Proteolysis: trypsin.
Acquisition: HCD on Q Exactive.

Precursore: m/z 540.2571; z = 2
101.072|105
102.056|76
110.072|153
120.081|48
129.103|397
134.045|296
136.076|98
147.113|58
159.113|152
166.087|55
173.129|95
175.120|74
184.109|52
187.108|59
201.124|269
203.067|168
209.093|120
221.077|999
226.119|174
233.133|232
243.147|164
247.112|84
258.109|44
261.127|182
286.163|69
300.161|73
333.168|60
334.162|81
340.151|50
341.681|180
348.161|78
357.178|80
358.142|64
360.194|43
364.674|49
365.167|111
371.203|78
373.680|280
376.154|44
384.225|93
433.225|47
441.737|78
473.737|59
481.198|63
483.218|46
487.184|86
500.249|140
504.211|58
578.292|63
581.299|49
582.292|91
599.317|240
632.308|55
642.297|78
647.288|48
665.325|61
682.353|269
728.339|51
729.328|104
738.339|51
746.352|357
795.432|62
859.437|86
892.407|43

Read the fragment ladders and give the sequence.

The precursor at m/z 540.2571 with charge 2+ has a neutral mass of 1078.500 Da.

y ladder as read from the C-terminus, with water plus a proton (19.018) as the base:
y1 134.045: +115.027 = D
y2 221.077: +87.032 = S
y3 334.162: +113.085 = L/I
y4 481.198: +147.036 = M(+15.99)
The last y ion falls 598.31 short of MH+, which corresponds to a stretch that the mass alone does not identify

Starting from a proton (1.007), the b series reads from the N-terminus:
b2 243.147: +242.140 = possibly E + L/I, or K + N (order not shown)
b3 371.203: +128.056 = Q
b4 500.249: +129.046 = E
b5 599.317: +99.068 = V
b6 746.352: +147.035 = M(+15.99)
b7 859.437: +113.085 = L/I
Subtract the last b ion from the whole peptide (MH+, less water): 202.06 = possibly A + M, or D + S (order not shown)

Putting the steps together: <gap 242.140>QEVM(+15.99)LSD. This is not a full sequence. L = Leu or Ile.

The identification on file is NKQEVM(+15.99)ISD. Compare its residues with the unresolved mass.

The gap of 242.140 is NK, calculated 242.138.
The whole peptide comes to 1078.496 Da, against 1078.500 measured.

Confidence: very high, 99%
Interpreted peaks:
  101.072 imm. Q
  102.056 imm. E
  134.045 y1
  173.129 internal-IS-28
  201.124 internal-IS
  203.067 y2-18
  221.077 y2
  226.119 b2-17
  233.133 internal-M(+15.99)I-28
  243.147 b2
  247.112 internal-VM(+15.99)
  258.109 internal-QE
  261.127 internal-M(+15.99)I
  300.161 b5(2+)
  334.162 y3
  348.161 internal-M(+15.99)IS
  357.178 internal-QEV
  358.142 internal-EVM(+15.99)-18
  360.194 internal-VM(+15.99)I
  364.674 b6-18(2+)
  365.167 b6-17(2+)
  371.203 b3
  373.680 b6(2+)
  376.154 internal-EVM(+15.99)
  473.737 b8(2+)
  481.198 y4
  483.218 b4-17
  500.249 b4
  504.211 internal-QEVM(+15.99)
  582.292 b5-17
  599.317 b5
  682.353 b6-64
  728.339 b6-18
  729.328 b6-17
  746.352 b6
  859.437 b7